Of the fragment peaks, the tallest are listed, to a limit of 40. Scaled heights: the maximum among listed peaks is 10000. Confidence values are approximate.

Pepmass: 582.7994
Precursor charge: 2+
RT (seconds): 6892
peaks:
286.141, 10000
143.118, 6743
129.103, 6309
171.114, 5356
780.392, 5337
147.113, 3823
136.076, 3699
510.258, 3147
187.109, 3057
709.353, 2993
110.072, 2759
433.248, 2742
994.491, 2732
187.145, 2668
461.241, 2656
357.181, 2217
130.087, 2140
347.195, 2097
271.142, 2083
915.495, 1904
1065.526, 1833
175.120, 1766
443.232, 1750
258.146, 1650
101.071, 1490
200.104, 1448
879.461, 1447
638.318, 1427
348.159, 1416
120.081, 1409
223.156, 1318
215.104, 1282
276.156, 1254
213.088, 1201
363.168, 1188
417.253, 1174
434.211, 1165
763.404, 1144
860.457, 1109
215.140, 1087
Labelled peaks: 147.11 = y1, 276.16 = y2, 347.20 = y3, 510.26 = y4, 638.32 = y5, 709.35 = y6, 780.39 = y7, 879.46 = y8, 994.49 = y9, 1065.53 = y10, 171.11 = b2, 286.14 = b3, 129.10 = y1-H2O, 130.09 = y1-NH3, 143.12 = a2, 258.15 = a3, 187.11 = int(DV-CO), 200.10 = int(AQ), 215.10 = int(DV), 271.14 = int(AAQ), 357.18 = int(ADVA), 363.17 = int(AQY), 101.07 = Q immonium, 136.08 = Y immonium
Candidate: VADVAAQYAEK (99%)
Mods: none
Monoisotopic mass: 1163.5823 Da
Mass error: +1.7 ppm
Bonds covered: 10 of 10
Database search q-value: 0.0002
Stretches of unproven order: none

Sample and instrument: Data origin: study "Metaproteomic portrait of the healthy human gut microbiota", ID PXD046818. Experimental condition: organism: human gut metagenome; material: feces; clinical group: healthy. The proteins had been digested by trypsin. These are HCD spectra acquired on orbitrap.